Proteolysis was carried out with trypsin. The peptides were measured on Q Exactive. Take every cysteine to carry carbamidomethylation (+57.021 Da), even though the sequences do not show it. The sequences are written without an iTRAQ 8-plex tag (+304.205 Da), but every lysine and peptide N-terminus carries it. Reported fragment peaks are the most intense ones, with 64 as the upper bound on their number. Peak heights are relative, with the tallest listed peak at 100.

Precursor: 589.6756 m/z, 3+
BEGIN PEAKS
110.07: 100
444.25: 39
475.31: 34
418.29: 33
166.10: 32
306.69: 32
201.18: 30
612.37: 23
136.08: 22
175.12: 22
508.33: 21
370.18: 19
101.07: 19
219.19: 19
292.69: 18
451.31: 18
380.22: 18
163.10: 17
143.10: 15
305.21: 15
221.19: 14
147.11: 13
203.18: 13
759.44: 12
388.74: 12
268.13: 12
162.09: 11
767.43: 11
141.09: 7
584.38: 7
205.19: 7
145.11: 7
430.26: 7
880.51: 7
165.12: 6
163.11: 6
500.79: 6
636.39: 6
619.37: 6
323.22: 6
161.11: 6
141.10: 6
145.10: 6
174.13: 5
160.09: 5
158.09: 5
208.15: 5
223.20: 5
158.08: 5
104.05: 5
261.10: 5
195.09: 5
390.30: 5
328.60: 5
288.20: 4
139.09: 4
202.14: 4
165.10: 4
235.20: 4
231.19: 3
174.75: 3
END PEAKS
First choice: IGHFQLMQGK (99%)
Modified residues: only the fixed ones; Molecular formula: C66[13C]14H131N21[15N]2O19S; Monoisotopic mass: 1766.0123 Da; Precursor error: -4.1 ppm; Bonds covered: 9 of 9; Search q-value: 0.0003; Residues the ladder does not order: none
Labelled peaks: y1 at 451.31; y2 at 508.33; y3 at 636.39; y4 at 767.43; y5 at 880.51; b1 at 418.29; b2 at 475.31; b3 at 612.37; b3(2+) at 306.69; b4 at 759.44; b4(2+) at 380.22; b5(2+) at 444.25; b6(2+) at 500.79; y3-NH3 at 619.37; a1 at 390.30; a3 at 584.38; int. GH at 195.09; immonium M at 104.05; immonium H at 110.07; whole tag at 305.21